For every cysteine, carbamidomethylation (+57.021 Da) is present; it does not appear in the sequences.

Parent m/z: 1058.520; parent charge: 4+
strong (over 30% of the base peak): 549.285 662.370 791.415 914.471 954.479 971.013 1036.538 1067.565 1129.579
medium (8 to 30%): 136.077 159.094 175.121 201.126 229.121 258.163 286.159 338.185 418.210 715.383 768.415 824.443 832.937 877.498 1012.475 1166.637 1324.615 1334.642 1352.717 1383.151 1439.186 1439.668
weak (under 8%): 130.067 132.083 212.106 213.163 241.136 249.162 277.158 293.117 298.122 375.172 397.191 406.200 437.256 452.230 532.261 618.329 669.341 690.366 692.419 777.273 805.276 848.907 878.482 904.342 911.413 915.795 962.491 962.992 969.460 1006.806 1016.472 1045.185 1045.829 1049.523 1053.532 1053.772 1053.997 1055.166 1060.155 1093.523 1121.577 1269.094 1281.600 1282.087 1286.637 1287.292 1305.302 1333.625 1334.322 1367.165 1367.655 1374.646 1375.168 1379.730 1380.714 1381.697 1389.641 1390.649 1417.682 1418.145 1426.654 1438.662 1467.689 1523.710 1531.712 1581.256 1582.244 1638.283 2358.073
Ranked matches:
  EDCPSIQDRFHLSEIRSLHVLEGCWVLYELPNYR 90%
Formula: C188H284N52O56S2 | Monoisotopic mass: 4230.0415 Da | Protein match: Gamma-crystallin C (CRYGC, P07315) | Taxon: Homo sapiens
Ion assignments:
136.08 → immonium Y
159.09 → immonium W
175.12 → y1
201.13 → internal SI
212.11 → internal PN
213.16 → internal VL
249.16 → internal LY-CO
258.16 → internal WV-CO
277.16 → internal LY
286.16 → internal WV
293.12 → internal YE
338.19 → y2
375.17 → internal PNY
406.20 → internal LYE
437.26 → internal SLHV
452.23 → y3
532.26 → y4-NH3
549.29 → y4
662.37 → y5
791.42 → y6
954.48 → y7
1067.57 → y8
1166.64 → y9
1352.72 → y10

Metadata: Material from Homo sapiens was analysed. The method of fragmentation was HCD.